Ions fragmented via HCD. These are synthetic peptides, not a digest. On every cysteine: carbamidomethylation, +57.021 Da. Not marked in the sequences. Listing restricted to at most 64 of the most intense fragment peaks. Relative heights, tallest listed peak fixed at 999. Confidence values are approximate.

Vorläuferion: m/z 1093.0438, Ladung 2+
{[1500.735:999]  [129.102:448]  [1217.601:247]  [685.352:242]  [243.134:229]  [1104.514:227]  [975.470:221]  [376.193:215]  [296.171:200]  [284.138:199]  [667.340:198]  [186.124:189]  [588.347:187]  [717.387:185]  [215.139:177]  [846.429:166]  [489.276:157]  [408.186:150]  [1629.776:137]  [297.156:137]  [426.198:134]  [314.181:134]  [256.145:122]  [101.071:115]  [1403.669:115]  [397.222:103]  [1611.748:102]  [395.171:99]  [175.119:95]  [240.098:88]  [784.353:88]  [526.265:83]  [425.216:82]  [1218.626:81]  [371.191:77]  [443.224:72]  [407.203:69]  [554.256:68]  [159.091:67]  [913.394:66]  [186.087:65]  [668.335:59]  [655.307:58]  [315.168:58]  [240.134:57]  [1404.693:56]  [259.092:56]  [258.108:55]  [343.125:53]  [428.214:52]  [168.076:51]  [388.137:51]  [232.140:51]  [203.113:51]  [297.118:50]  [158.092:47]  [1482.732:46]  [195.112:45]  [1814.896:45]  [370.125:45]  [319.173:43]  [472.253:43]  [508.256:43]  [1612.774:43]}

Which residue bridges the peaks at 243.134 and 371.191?
The spacing comes out at 128.057. That corresponds to glutamine (Q), residue mass 128.059.

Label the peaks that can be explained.
175.119	y1
232.140	y2
319.173	y3
376.193	y4
489.276	y5
588.347	y6
717.387	y7
846.429	y8
975.470	y9
1104.514	y10
1217.601	y11
1403.669	y12
1500.735	y13
1629.776	y14
1814.896	y16
243.134	b2
371.191	b3
428.214	b4
685.352	b6
158.092	y1-NH3
472.253	y5-NH3
1482.732	y13-H2O
1611.748	y14-H2O
667.340	b6-H2O
215.139	a2
186.087	int QG
186.124	int GK
240.098	int EQ-H2O
256.145	int PW-CO
258.108	int EQ
259.092	int EE
284.138	int PW
297.156	int GKE-H2O
314.181	int QGK
315.168	int GKE
370.125	int EEE-H2O
388.137	int EEE
397.222	int PWL
443.224	int EQGK
526.265	int EPWL
655.307	int PWLEE
784.353	int PWLEEE
101.071	imm Q
159.091	imm W

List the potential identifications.
1. LEQGKEPWLEEEEVLGSGR - very strong

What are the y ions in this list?
y1, y2, y3, y4, y5, y6, y7, y8, y9, y10, y11, y12, y13, y14 and y16.

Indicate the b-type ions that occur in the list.
b2, b3, b4 and b6.

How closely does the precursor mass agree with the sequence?
The theoretical m/z is 1093.0422, which gives an error of +1.5 ppm.

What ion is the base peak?
m/z 1500.735 is identified as y13, representing the last 13 residues (PWLEEEEVLGSGR), charge 1+.